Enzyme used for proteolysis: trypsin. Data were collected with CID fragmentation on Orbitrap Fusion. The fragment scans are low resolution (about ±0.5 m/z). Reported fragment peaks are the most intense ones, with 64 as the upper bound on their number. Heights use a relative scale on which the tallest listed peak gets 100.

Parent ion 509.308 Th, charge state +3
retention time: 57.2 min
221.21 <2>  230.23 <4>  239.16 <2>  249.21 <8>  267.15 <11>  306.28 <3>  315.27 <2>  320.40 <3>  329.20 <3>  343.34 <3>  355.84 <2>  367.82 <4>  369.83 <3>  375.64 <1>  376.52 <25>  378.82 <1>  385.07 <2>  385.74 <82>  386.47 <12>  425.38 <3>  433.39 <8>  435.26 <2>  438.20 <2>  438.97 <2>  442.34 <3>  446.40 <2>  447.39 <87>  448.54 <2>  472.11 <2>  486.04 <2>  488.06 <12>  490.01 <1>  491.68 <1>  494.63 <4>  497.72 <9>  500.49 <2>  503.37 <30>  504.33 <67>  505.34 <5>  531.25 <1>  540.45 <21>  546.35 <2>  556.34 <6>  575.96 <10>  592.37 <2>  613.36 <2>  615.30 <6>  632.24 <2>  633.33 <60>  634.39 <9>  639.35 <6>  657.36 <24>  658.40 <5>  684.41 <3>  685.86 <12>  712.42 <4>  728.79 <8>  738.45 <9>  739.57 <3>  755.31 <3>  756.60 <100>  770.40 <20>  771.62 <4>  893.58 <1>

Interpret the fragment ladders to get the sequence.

Neutral precursor mass: 1524.902 Da, from m/z 509.308 at charge 3+.

y ions: C-terminus first, starting mass water plus a proton (19.018):
y? 504.33: +485.31 = perhaps K(+229.16) + Q (order unknown)
y? 633.33: +129.00 = E
y? 770.40: +137.07 = H
Delta (MH+ - last y): 755.51 = unidentified residues

The b series goes from the N-terminus, and its starting value is a proton (1.007):
b1 343.34: +342.33 = L/I with the terminal +229.16
b2 442.34: +99.00 = V
b3 556.34: +114.00 = N
b4 657.36: +101.02 = T
b5 756.60: +99.24 = V

Reading, N- to C-terminus: [+229.1629]-LVNTVHE<485.31> (unresolved stretches are given as masses). L is written for L/I.

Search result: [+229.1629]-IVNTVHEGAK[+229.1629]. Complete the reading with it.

GAK[+229.1629] accounts for the 485.31 gap (calc. 485.316).
Calculated mass 1524.903 Da; observed 1524.902 Da.

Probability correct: 0.99
Fragment annotation: 504.33 = y3; 633.33 = y4; 770.40 = y5; 385.74 = y5++; 435.26 = y6++; 343.34 = b1; 442.34 = b2; 556.34 = b3; 657.36 = b4; 756.60 = b5; 540.45 = b8++; 575.96 = b9++; 615.30 = y4-H2O; 639.35 = b4-H2O; 738.45 = b5-H2O; 315.27 = a1; 447.39 = y2 or b6++; 503.37 = prec-H2O+++; 505.34 = y3 M+1; 634.39 = y4 M+1; 658.40 = b4 M+1; 739.57 = b5-H2O M+1